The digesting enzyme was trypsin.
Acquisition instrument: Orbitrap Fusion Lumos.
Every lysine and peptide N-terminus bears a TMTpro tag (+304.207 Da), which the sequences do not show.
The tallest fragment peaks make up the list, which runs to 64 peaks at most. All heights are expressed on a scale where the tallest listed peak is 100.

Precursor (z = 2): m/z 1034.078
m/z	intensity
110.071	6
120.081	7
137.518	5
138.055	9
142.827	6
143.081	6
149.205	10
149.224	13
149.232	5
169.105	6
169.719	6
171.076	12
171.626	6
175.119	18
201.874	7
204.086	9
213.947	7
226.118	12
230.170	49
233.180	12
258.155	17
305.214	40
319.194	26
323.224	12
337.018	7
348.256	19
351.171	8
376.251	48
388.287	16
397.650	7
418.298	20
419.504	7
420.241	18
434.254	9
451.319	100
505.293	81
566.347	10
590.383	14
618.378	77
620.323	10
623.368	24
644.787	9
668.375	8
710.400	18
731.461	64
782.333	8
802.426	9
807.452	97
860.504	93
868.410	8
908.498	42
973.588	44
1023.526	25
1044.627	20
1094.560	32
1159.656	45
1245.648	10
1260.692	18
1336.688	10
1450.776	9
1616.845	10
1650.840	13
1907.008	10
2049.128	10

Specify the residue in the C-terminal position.
Lysine, symbol K.

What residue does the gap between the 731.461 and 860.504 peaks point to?
The peaks are 129.043 apart, matching glutamate (E) with residue mass 129.043.

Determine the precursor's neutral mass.
2066.141 Da, i.e. (m/z − 1.00728) × 2.

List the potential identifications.
AEILEIADTPSGDK
Estimated probability: 99%

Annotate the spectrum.
451.319 (y1), 807.452 (y5), 860.504 (b5), 505.293 (b2), 618.378 (b3), 731.461 (b4), 376.251 (b1), 1159.656 (b8), 973.588 (b6), 908.498 (y6), 305.214 (tag ion), 1094.560 (y8), 1023.526 (y7), 623.368 (y3), 1044.627 (b7), 348.256 (a1), 1260.692 (b9), 710.400 (y4), 590.383 (a3), 1336.688 (y10), 1616.845 (b13), 566.347 (y2)

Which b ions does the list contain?
b1, b2, b3, b4, b5, b6, b7, b8, b9 and b13.